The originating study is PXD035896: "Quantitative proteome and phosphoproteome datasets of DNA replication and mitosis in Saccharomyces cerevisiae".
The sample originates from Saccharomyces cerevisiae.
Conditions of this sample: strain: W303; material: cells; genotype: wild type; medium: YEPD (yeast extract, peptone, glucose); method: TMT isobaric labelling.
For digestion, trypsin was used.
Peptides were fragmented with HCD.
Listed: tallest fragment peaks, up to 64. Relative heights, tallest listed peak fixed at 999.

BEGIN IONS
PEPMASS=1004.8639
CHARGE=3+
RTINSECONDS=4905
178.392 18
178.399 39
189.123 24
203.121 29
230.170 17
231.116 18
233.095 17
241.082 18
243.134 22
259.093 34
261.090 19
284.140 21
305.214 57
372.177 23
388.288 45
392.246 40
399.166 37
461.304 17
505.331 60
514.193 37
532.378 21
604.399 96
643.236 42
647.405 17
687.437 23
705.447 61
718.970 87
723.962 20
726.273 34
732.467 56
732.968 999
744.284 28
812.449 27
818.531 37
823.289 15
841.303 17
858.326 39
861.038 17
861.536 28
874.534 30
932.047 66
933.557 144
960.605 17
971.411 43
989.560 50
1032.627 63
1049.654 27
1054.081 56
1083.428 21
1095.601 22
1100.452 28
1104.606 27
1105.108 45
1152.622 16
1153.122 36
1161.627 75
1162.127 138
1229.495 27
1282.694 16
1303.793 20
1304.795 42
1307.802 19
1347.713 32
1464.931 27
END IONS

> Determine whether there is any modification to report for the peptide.
Yes. Mods: a TMTpro tag on the N-terminus and a TMTpro tag on K8.

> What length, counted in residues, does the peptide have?
It contains 21 residues.

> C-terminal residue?
Alanine, written A.

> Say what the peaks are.
189.123 y2; 203.121 int. MV-CO; 231.116 int. MV; 233.095 int. EM-CO; 241.082 int. EE-H2O; 243.134 int. LE; 259.093 int. EE; 261.090 int. EM; 284.140 int. PW; 305.214 intact tag; 372.177 int. LEE; 392.246 b1; 399.166 int. PWD; 505.331 b2; 514.193 int. PWDD; 532.378 int. VK[TMTpro]; 604.399 b3; 643.236 int. PWDDE; 647.405 int. DVK[TMTpro]; 687.437 b4-H2O; 705.447 b4; 723.962 b8-H2O++; 732.968 b8++; 744.284 int. PWDDET; 818.531 b5; 874.534 b10++; 932.047 b11++; 933.557 b6; 989.560 b12++; 1032.627 b7; 1054.081 b13++; 1095.601 b14-H2O++; 1104.606 b14++; 1105.108 b14++ iso1; 1152.622 b15-H2O++; 1153.122 b15-NH3++; 1161.627 b15++; 1162.127 b15++ iso1; 1282.694 b17++; 1464.931 b8

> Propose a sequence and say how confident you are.
[TMTpro]-SIVTLDVK[TMTpro]PWDDETNLEEMVA (0.99)

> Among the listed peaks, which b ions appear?
b1, b2, b3, b4, b5, b6, b7, b8, b10, b11, b12, b13, b14, b15 and b17.